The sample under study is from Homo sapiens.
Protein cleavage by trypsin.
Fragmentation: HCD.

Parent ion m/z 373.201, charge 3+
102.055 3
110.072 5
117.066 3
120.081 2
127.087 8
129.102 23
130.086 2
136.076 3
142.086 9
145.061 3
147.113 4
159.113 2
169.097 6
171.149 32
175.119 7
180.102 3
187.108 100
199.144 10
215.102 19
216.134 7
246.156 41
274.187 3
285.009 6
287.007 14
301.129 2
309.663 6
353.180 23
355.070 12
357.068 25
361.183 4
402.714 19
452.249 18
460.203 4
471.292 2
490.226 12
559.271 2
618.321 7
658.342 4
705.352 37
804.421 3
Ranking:
- DVVVSKEDAR	99%
Share of listed intensity explained: 71%
Assigned peaks:
mz,ion
187.108,a2+
246.156,y2+
705.352,y6+
171.149,internal VV-CO
353.180,y6++
215.102,b2+
402.714,y7++
452.249,y8++
490.226,y4+
199.144,internal VV
216.134,internal SK
175.119,y1+
618.321,y5+
309.663,y5++
361.183,y3+
460.203,internal SKED
102.055,E immonium
804.421,y7+